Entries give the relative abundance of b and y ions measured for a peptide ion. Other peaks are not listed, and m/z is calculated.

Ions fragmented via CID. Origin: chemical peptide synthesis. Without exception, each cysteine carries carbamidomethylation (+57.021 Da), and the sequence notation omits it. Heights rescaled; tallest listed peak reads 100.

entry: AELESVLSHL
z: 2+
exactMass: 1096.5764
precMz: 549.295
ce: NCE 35
mz_array: [201.087, 269.161, 314.171, 356.193, 443.214, 449.256, 469.277, 483.748, 513.777, 530.246, 568.345, 629.314, 655.377, 742.398, 784.420, 829.430, 897.504, 966.489]
intensity_array: [37, 20, 23, 43, 35, 53, 86, 79, 4, 9, 28, 32, 95, 24, 66, 11, 100, 23]
label: ["b2", "y2", "b3", "y3", "b4", "y8++", "y4", "b9++", "y9++", "b5", "y5", "b6", "y6", "b7", "y7", "b8", "y8", "b9"]

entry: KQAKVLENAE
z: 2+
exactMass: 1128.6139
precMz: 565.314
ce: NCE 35
mz_array: [219.098, 257.161, 328.198, 333.140, 399.248, 437.237, 456.293, 462.183, 491.788, 501.267, 555.361, 575.267, 668.445, 674.336, 797.488, 802.430, 873.468, 911.531, 982.568, 1001.526]
intensity_array: [9, 3, 17, 18, 6, 2, 37, 10, 100, 16, 40, 8, 32, 11, 46, 15, 46, 13, 7, 70]
label: ["y2", "b2", "b3", "y3", "b7++", "y8++", "b4", "y4", "b9++", "y9++", "b5", "y5", "b6", "y6", "b7", "y7", "y8", "b8", "b9", "y9"]

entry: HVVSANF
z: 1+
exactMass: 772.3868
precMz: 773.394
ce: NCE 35
mz_array: [237.135, 280.129, 336.203, 351.166, 423.235, 438.198, 494.272, 537.267, 608.315, 636.335]
intensity_array: [15, 2, 23, 8, 8, 11, 42, 46, 100, 6]
label: ["b2", "y2", "b3", "y3", "b4", "y4", "b5", "y5", "b6", "y6"]

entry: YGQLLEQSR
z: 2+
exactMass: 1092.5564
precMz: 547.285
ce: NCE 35
mz_array: [175.119, 221.092, 260.130, 262.151, 316.672, 349.151, 373.214, 390.210, 437.243, 462.235, 465.754, 519.252, 575.319, 632.336, 704.361, 745.420, 832.420, 873.479, 919.452, 930.500]
intensity_array: [11, 4, 2, 10, 8, 25, 12, 29, 15, 26, 5, 100, 27, 66, 12, 49, 10, 4, 6, 7]
label: ["y1", "b2", "y4++", "y2", "y5++", "b3", "y6++", "y3", "y7++", "b4", "y8++", "y4", "b5", "y5", "b6", "y6", "b7", "y7", "b8", "y8"]

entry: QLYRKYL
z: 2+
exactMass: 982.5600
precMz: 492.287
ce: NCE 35
mz_array: [242.150, 295.165, 345.208, 371.716, 405.213, 423.260, 426.740, 428.258, 561.314, 579.361, 689.409, 742.425, 852.473, 855.509]
intensity_array: [8, 54, 8, 5, 20, 7, 100, 15, 8, 8, 51, 61, 5, 3]
label: ["b2", "y2", "b5++", "y5++", "b3", "y3", "b6++", "y6++", "b4", "y4", "b5", "y5", "b6", "y6"]

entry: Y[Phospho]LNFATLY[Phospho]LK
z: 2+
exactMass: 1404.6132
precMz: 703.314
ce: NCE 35
mz_array: [260.197, 357.121, 468.236, 471.164, 503.227, 525.257, 581.799, 616.311, 618.232, 689.269, 717.358, 788.395, 790.317, 903.401, 935.464, 1049.507, 1146.431, 1162.591, 1259.515]
intensity_array: [10, 31, 2, 12, 85, 5, 5, 53, 77, 65, 100, 99, 24, 30, 75, 88, 18, 7, 11]
label: ["y2", "b2", "y7++", "b3", "y3", "y8++", "y9++", "y4", "b4", "b5", "y5", "y6", "b6", "b7", "y7", "y8", "b8", "y9", "b9"]

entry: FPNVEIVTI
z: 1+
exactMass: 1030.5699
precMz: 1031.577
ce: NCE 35
mz_array: [359.171, 458.240, 587.282, 700.366, 787.456, 799.435, 900.483]
intensity_array: [2, 10, 18, 53, 2, 100, 29]
label: ["b3", "b4", "b5", "b6", "y7", "b7", "b8"]

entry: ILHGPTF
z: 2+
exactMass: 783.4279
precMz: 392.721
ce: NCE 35
mz_array: [166.086, 211.132, 227.175, 267.134, 279.637, 310.182, 336.179, 364.234, 421.256, 518.309, 558.267, 619.356, 671.351]
intensity_array: [65, 2, 3, 9, 2, 9, 3, 18, 11, 5, 8, 100, 7]
label: ["y1", "b4++", "b2", "y2", "y5++", "b6++", "y6++", "b3", "b4", "b5", "y5", "b6", "y6"]

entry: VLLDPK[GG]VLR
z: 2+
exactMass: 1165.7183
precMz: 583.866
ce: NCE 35
mz_array: [175.119, 213.160, 288.203, 326.244, 363.735, 387.271, 421.248, 440.269, 441.271, 477.790, 534.332, 538.324, 629.409, 726.462, 780.461, 841.489, 879.530, 954.573, 992.614]
intensity_array: [3, 34, 6, 11, 76, 6, 7, 2, 37, 94, 16, 3, 3, 100, 3, 65, 3, 53, 7]
label: ["y1", "b2", "y2", "b3", "y5++", "y3", "y6++", "b7++", "b4", "y7++", "y8++", "b5", "y4", "y5", "b6", "y6", "b7", "y7", "b8"]

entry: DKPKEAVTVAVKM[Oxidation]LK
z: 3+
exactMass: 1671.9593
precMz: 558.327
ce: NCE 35
mz_array: [235.142, 244.129, 260.197, 317.701, 353.220, 384.716, 402.754, 407.232, 435.240, 453.278, 469.277, 484.774, 502.812, 520.293, 535.327, 538.331, 569.827, 598.320, 602.852, 633.874, 634.396, 666.900, 669.357, 705.433, 707.392, 715.426, 763.934, 768.425, 779.473, 804.501, 869.473, 905.549, 968.541]
intensity_array: [2, 4, 2, 2, 4, 1, 4, 3, 3, 4, 2, 4, 4, 100, 9, 12, 2, 2, 3, 4, 10, 26, 3, 15, 5, 94, 11, 4, 9, 4, 3, 3, 3]
label: ["b4++", "b2", "y2", "y5++", "y6++", "b7++", "y7++", "y3", "b8++", "y8++", "b4", "b9++", "y9++", "b10++", "y4", "y10++", "b11++", "b5", "y11++", "b12++", "y5", "y12++", "b6", "y6", "b13++", "y13++", "b14++", "b7", "y14++", "y7", "b8", "y8", "b9"]